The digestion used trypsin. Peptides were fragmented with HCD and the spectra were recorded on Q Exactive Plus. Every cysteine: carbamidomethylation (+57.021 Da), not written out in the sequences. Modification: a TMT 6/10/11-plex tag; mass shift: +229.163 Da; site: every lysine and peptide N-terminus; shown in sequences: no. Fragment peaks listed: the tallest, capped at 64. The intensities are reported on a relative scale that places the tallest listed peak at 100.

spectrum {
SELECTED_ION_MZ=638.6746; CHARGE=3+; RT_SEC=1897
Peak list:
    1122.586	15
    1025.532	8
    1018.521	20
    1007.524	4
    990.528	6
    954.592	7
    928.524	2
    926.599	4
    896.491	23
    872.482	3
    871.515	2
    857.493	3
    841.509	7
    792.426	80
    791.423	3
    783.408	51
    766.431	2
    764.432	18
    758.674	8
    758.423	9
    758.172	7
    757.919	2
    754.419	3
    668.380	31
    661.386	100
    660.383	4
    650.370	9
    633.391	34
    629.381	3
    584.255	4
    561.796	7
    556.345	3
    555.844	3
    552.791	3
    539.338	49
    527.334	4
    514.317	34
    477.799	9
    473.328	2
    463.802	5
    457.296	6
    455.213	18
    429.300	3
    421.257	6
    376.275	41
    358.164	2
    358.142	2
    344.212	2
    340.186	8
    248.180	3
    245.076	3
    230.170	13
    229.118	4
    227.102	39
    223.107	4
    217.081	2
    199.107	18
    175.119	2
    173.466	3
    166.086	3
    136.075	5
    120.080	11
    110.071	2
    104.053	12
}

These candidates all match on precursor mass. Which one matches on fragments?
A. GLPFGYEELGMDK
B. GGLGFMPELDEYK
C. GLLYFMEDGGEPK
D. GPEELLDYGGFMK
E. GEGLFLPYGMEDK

Candidate B.

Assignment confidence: 99%
Identified fragments: 104.053 [Imm-M], 120.080 [Imm-F], 136.075 [Imm-Y], 199.107 [internal-PE-CO], 217.081 [internal-DE-CO], 227.102 [internal-PE], 229.118 [internal-LD], 230.170 [intact tag], 245.076 [internal-DE], 340.186 [internal-PEL], 344.212 [b2], 358.142 [internal-MPE], 376.275 [y1], 429.300 [a3], 455.213 [internal-PELD], 457.296 [b3], 514.317 [b4], 539.338 [y2], 552.791 [y7-H2O 2+], 561.796 [y7 2+], 584.255 [internal-PELDE], 633.391 [a5], 650.370 [y3-H2O], 661.386 [b5], 668.380 [y3], 764.432 [a6], 783.408 [y4], 792.426 [b6], 896.491 [y5], 990.528 [a8], 1007.524 [y6-H2O], 1018.521 [b8], 1025.532 [y6], 1122.586 [y7]